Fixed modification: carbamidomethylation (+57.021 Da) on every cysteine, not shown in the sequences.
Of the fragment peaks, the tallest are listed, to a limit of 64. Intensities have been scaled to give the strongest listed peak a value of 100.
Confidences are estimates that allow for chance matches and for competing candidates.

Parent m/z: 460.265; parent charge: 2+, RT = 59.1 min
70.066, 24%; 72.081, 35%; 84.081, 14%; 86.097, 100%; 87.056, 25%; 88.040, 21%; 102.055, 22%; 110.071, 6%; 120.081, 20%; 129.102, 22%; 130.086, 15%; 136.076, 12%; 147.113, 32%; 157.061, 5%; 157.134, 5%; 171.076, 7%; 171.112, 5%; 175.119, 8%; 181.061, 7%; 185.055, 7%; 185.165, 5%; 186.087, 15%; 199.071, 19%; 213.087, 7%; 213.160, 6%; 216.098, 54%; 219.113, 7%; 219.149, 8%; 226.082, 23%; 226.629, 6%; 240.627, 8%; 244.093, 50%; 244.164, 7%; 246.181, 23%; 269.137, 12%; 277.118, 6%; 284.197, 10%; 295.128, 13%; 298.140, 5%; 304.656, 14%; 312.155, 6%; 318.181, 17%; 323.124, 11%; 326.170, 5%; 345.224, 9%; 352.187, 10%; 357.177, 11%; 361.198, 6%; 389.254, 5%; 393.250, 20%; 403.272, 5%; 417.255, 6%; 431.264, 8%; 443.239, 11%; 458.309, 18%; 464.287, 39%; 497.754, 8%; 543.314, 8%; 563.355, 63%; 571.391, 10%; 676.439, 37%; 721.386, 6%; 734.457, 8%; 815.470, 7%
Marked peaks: imm. V at 72.081 | imm. K-NH3 at 84.081 | imm. L/I at 86.097 | a1 at 87.056 | imm. E at 102.055 | imm. F at 120.081 | y1-H2O at 129.102 | y1-NH3 at 130.086 | y1 at 147.113 | internal VA at 171.112 | internal IV-CO at 185.165 | internal IV at 213.160 | a2 at 216.098 | internal AF at 219.113 | b2-H2O at 226.082 | b2 at 244.093 | y2 at 246.181 | internal IVA at 284.197 | internal VAF at 318.181 | b3 at 357.177 | y3 at 393.250 | internal IVAF at 431.264 | y4 at 464.287 | y5 at 563.355 | y6 at 676.439
Sequence: NEIVAFVK
Estimated confidence: 99%
Modified residues: none
Monoisotopic mass: 918.5175 Da
Intensity explained: 65%
Measured neutral mass: 918.515 Da

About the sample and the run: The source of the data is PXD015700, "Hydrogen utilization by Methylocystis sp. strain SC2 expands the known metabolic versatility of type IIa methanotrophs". The sample analysed here came from Methylocystis hydrogenophila. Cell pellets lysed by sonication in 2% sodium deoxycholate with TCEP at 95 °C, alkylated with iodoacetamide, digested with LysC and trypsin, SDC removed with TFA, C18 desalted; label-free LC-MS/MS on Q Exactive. Sample conditions: strain: SC2; material: cells. The peptides come from proteins digested with trypsin. Measured on Q Exactive.